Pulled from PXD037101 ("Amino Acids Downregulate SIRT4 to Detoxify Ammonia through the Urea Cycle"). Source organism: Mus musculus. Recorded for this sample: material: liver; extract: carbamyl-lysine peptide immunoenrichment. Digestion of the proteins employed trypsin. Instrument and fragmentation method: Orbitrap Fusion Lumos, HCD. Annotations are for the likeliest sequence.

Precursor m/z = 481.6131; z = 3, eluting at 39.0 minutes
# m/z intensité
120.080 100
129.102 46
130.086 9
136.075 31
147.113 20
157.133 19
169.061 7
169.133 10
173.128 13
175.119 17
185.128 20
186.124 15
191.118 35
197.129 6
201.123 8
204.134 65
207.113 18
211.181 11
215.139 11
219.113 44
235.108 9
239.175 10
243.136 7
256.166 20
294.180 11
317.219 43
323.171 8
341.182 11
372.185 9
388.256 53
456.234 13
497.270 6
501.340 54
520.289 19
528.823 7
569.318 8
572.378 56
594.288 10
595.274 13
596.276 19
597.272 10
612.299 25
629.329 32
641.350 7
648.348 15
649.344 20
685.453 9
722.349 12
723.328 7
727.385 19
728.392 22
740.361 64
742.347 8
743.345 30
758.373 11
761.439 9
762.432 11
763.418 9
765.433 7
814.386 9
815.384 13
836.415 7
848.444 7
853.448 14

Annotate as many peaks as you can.
147.113 [y1+], 204.134 [y2+], 317.219 [y3+], 388.256 [y4+], 501.340 [y5+], 572.378 [y6+], 528.823 [y10++], 758.373 [b7+], 129.102 [y1-H2O+], 130.086 [y1-NH3+], 186.124 [y2-H2O+], 169.061 [b2-H2O+], 497.270 [b5-H2O+], 612.299 [b6-H2O+], 740.361 [b7-H2O+], 853.448 [b8-H2O+], 256.166 [internal-ALA], 372.185 [internal-KDQ]

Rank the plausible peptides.
* EGSLKDQLALAIGK, probability 0.99